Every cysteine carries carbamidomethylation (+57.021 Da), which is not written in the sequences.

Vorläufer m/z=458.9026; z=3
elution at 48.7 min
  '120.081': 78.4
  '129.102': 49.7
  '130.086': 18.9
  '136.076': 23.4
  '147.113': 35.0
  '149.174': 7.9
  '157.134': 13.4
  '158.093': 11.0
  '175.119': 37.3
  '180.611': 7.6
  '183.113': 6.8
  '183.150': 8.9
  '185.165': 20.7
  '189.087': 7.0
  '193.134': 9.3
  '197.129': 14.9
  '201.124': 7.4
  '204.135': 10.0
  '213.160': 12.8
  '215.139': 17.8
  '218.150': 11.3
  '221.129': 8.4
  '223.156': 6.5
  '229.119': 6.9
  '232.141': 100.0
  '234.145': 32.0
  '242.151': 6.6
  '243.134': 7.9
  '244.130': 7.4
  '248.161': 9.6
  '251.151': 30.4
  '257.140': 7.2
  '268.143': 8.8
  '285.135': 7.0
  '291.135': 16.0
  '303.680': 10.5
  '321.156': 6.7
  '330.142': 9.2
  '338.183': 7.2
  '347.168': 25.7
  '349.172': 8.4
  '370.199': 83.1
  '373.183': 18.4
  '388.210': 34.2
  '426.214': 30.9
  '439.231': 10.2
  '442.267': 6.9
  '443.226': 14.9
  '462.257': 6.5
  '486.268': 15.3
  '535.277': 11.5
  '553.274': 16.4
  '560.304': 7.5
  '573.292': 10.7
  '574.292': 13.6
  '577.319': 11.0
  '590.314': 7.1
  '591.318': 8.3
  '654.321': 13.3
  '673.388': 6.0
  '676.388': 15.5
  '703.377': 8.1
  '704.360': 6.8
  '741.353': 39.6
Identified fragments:
* 175.119 = y1
* 338.183 = y2
* 439.231 = y3
* 553.274 = y4
* 654.321 = y5
* 741.353 = y6
* 251.151 = b2
* 388.210 = b3
* 535.277 = b4
* 268.143 = b4 2+
* 158.093 = y1-NH3
* 321.156 = y2-NH3
* 370.199 = b3-H2O
* 223.156 = a2
* 120.081 = imm F
* 136.076 = imm Y
Potential peptides:
1. HLHFVSTNTYR (confidence 99%)
PTMs: none
Monoisotopic mass: 1373.6840 Da
Bonds covered: 9 of 10
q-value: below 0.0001
Order taken from the database: H1-L2

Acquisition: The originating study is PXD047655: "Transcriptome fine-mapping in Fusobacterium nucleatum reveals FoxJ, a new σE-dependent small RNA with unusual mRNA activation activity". The sample was sourced from Fusobacterium nucleatum subsp. nucleatum ATCC 23726. Conditions of this sample: strain: ATCC 23726; material: cells; genome: NZ_CP028109.1. Digest: trypsin. Acquisition: HCD on Orbitrap Fusion.